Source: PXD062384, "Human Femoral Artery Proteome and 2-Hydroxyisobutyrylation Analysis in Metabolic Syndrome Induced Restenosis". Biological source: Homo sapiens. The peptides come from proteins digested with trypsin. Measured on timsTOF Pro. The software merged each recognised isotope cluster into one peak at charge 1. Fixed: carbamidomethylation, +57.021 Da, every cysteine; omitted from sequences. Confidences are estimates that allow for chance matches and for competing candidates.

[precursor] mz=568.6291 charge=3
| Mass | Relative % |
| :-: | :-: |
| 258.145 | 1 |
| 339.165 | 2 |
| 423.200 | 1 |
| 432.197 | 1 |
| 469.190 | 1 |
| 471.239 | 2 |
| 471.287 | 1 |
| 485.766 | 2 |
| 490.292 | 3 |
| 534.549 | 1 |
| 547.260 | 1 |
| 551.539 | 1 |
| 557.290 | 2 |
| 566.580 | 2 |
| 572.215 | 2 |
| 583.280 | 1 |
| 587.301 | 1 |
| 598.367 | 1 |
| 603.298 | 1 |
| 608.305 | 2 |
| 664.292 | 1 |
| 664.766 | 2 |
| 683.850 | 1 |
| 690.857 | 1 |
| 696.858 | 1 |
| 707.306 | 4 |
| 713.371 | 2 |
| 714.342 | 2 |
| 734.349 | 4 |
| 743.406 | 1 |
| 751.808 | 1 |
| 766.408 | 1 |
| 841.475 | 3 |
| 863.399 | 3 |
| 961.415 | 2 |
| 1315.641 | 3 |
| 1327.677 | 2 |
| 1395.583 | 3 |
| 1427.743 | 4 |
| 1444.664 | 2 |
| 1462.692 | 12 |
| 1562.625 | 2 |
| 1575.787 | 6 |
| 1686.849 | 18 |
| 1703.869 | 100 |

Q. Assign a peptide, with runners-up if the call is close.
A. {"KIEQVDKEDEITEK": 0.99}

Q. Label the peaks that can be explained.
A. 258.145 (y2-H2O) | 423.200 (y7-H2O^2) | 432.197 (y7^2) | 485.766 (b8^2) | 490.292 (y4) | 598.367 (b5) | 603.298 (y10^2) | 713.371 (b6) | 734.349 (y6) | 841.475 (b7) | 863.399 (y7) | 1315.641 (y11-H2O) | 1327.677 (b11) | 1444.664 (y12-H2O) | 1462.692 (y12) | 1575.787 (y13) | 1703.869 (p)

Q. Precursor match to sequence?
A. Against the calculated m/z of 568.6281, the error is +1.7 ppm.

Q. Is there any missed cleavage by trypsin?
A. Number missed: 2, directly after K1 and K7.

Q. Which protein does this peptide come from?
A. Nucleolar protein 58 (NOP58, Q9Y2X3), residues 444 to 457.

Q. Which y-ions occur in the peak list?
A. y4, y6, y7, y10, y12 and y13.